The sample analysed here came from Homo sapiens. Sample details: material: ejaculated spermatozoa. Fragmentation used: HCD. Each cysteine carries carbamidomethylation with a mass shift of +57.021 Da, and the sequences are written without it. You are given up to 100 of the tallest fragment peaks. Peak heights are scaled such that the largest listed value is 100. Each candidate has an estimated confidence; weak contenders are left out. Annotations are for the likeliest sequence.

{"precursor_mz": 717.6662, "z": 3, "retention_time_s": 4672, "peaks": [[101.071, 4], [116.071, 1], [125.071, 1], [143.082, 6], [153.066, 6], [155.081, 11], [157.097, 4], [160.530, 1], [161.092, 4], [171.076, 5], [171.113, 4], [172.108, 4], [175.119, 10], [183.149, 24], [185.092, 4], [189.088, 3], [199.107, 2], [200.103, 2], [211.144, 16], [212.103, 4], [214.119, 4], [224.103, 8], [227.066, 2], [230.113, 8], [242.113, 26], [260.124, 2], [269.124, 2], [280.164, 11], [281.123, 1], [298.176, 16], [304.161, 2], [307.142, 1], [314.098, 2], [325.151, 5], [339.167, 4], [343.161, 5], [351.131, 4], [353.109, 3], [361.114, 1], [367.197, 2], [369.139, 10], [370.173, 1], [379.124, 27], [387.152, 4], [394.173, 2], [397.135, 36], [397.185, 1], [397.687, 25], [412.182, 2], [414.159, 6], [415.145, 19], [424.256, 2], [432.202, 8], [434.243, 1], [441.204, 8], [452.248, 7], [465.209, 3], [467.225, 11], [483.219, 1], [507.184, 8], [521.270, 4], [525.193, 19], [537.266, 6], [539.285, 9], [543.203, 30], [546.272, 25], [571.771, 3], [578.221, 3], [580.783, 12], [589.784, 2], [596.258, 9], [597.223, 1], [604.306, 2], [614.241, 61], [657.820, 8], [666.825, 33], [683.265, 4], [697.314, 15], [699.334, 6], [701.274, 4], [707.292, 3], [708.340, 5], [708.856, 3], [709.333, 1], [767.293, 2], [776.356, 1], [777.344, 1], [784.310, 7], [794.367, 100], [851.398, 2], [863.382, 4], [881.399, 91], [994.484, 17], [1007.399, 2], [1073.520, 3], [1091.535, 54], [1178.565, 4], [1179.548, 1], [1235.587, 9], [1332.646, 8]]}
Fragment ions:
mz,ion
175.12,y1
304.16,y2
467.23,y3
697.31,y5
794.37,y6
397.69,y6 2+
881.40,y7
441.20,y7 2+
994.48,y8
1091.54,y9
546.27,y9 2+
1178.57,y10
589.78,y10 2+
1235.59,y11
1332.65,y12
666.83,y12 2+
776.36,y6-H2O
777.34,y6-NH3
863.38,y7-H2O
432.20,y7-H2O 2+
1073.52,y9-H2O
537.27,y9-H2O 2+
580.78,y10-H2O 2+
657.82,y12-H2O 2+
708.34,y13-H2O 2+
227.07,b2-NH3
314.10,b3-NH3
414.16,b4-H2O
415.15,b4-NH3
543.20,b5-NH3
614.24,b6-NH3
701.27,b7-NH3
101.07,a1
155.08,int. PG
157.10,int. SP-CO
161.09,int. ST-CO
171.08,int. ST-H2O
171.11,int. TP-CO
172.11,int. QA-CO
183.15,int. PL-CO
185.09,int. SP
189.09,int. ST
199.11,int. TP
200.10,int. QA
211.14,int. PL
212.10,int. TQ-H2O
224.10,int. PGS-H2O
230.11,int. TQ
242.11,int. PGS
260.12,int. AST
280.16,int. SPL-H2O
298.18,int. SPL
339.17,int. PGSP
343.16,int. STPG
452.25,int. PGSPL
539.29,int. PGSPLS
Top candidate: QDSTQASTPGSPLSPTEYER 0.99
Precursor error: +0.2 ppm; Intensity explained: 78%; Backbone bonds with an ion: 11 of 19; Species: Homo sapiens; Precursor neutral mass: 2149.977 Da; Residues the ladder does not order: Q1-T8, T16-E17